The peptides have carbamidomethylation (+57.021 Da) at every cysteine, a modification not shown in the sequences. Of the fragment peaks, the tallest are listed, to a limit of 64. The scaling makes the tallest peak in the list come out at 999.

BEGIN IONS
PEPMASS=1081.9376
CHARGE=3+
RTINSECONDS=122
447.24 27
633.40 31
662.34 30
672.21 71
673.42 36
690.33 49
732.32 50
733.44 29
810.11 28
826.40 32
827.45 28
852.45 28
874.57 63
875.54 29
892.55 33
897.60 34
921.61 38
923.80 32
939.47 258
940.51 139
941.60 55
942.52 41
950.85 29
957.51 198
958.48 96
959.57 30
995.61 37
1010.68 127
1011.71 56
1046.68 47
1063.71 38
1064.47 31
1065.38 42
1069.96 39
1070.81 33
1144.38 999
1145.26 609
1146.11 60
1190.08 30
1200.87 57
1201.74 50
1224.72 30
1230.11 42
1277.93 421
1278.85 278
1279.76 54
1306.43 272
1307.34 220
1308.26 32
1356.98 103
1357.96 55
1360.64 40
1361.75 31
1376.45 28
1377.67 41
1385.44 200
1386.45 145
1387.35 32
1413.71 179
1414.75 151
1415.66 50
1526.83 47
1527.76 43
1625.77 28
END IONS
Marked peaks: 633.40 is b6, 690.33 is b7, 810.11 is b17^2, 826.40 is b9-H2O, 939.47 is b10-H2O, 940.51 is b10-H2O+i, 957.51 is b10, 958.48 is b10+i, 1010.68 is y19^2, 1144.38 is y22^2, 1200.87 is y23^2, 1224.72 is b13, 1277.93 is y25^2, 1306.43 is y26^2, 1356.98 is y27^2, 1385.44 is y28^2, 1413.71 is y13, 1414.75 is y13+i, 1526.83 is y14, 1527.76 is y14+i, 1625.77 is y15
Putative peptide: FIDVGTGPGLPGIPLAIVLPDAHFTLLDSLGK (prob. 0.90)
Modifications: none
Formula: C153H243N35O42
Monoisotopic mass: 3242.7955 Da
Explained intensity: 55%
Bond coverage: 10 of 31
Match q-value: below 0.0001
Observed mass: 3242.791 Da
Stretches of unproven order: F1-V4, P8-G9, P11-I13, P14-I17, P20-K32

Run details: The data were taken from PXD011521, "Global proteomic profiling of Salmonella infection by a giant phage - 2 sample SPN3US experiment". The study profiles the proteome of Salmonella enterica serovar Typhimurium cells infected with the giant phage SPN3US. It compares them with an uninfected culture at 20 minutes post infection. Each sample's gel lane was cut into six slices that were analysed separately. The proteins had been digested by trypsin. Source instrument: LTQ Orbitrap Velos. Expect fragment mass errors of up to 0.5 m/z.